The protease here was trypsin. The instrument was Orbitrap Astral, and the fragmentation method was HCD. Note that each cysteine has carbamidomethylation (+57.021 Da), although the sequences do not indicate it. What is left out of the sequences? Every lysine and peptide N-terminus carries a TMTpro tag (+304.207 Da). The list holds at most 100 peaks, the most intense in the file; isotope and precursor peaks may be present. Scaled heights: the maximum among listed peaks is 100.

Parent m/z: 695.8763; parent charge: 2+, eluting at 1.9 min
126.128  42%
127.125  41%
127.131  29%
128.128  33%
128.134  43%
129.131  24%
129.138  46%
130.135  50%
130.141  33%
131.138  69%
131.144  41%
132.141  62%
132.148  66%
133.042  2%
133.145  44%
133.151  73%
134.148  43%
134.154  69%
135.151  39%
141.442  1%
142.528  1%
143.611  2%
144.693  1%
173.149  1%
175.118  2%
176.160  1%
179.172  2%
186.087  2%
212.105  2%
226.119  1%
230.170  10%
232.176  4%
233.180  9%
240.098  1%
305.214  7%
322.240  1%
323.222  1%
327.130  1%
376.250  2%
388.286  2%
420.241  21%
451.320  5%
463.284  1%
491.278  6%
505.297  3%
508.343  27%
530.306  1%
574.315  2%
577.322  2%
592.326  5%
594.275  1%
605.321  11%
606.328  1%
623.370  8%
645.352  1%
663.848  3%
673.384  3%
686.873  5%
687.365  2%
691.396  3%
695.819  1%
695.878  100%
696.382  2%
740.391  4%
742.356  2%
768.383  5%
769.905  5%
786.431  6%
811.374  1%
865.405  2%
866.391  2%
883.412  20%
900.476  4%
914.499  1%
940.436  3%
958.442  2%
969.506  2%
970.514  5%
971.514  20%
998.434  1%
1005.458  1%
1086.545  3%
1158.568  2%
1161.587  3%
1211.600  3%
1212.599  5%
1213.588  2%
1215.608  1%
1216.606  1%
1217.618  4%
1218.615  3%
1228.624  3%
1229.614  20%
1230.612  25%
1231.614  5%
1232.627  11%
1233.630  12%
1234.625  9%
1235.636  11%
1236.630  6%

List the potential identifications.
#1 DANYDGK | firm, 99%

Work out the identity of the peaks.
reporter ion = 126.128, reporter ion = 127.125, reporter ion = 127.131, reporter ion = 128.128, reporter ion = 128.134, reporter ion = 129.131, reporter ion = 129.138, reporter ion = 130.135, reporter ion = 130.141, reporter ion = 131.138, reporter ion = 131.144, reporter ion = 132.141, reporter ion = 132.148, reporter ion = 133.145, reporter ion = 133.151, reporter ion = 134.148, reporter ion = 134.154, reporter ion = 135.151, intact tag = 305.214, b1 = 420.241, y1 = 451.320, a2 = 463.284, b2 = 491.278, y2 = 508.343, a3 = 577.322, b3 = 605.321, b3 isotope = 606.328, y3 = 623.370, prec-H2O++ = 686.873, prec-NH3++ = 687.365, prec++ = 695.878, prec++ isotope = 696.382, a4 = 740.391, b4 = 768.383, y4 = 786.431, b5-H2O = 865.405, b5-NH3 = 866.391, b5 = 883.412, y5 = 900.476, b6 = 940.436, y6 = 971.514

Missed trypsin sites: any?
No missed sites.

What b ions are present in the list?
b1, b2, b3, b4, b5 and b6.

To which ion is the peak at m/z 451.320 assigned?
For m/z 451.320, the assignment is y1: the last residue (K), charge 1+.